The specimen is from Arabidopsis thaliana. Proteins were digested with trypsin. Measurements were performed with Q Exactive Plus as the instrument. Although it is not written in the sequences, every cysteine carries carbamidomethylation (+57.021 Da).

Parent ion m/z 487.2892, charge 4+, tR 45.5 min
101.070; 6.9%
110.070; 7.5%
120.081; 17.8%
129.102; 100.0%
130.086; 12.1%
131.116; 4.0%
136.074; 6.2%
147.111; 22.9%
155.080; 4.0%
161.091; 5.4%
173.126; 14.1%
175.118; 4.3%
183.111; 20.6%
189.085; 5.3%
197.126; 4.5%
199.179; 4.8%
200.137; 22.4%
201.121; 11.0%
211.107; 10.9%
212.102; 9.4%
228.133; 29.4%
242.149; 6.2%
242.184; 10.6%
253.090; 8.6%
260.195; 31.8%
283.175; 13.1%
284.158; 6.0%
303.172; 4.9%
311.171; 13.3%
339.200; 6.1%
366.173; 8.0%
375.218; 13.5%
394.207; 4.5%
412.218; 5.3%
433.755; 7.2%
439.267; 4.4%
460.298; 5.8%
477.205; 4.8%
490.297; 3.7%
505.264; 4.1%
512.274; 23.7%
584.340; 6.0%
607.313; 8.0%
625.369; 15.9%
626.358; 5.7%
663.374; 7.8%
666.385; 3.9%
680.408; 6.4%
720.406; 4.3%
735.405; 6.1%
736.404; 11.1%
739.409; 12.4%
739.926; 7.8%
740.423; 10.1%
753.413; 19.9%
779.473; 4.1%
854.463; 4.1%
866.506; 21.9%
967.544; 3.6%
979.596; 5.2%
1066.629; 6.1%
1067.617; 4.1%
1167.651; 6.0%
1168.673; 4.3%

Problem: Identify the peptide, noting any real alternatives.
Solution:
  LNLKPGGVTSLLQIHDLK (confidence 99%)

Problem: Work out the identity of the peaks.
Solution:
  147.111 y1
  260.195 y2
  375.218 y3
  512.274 y4
  625.369 y5
  753.413 y6
  866.506 y7
  433.755 y7++
  979.596 y8
  490.297 y8++
  1066.629 y9
  1167.651 y10
  584.340 y10++
  739.409 y14++
  228.133 b2
  680.408 b7
  779.473 b8
  967.544 b10
  129.102 y1-H2O
  130.086 y1-NH3
  242.184 y2-H2O
  735.405 y6-H2O
  736.404 y6-NH3
  211.107 b2-NH3
  663.374 b7-NH3
  200.137 a2
  155.080 internal PG
  161.091 internal TS-CO
  173.126 internal VT-CO
  183.111 internal VT-H2O
  189.085 internal TS
  201.121 internal VT
  212.102 internal PGG
  242.149 internal LQ
  253.090 internal HD
  283.175 internal KPG
  311.171 internal PGGV
  366.173 internal IHD
  412.218 internal PGGVT
  101.070 imm. Q
  110.070 imm. H

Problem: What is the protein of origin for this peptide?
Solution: Patellin-4 (PATL4, Q94C59), residues 318 to 335 (other genes whose proteins hold it: 3).

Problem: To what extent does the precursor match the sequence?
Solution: By calculation the m/z is 487.2913, which means an error of -4.3 ppm.

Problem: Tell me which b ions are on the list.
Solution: b2, b7, b8 and b10.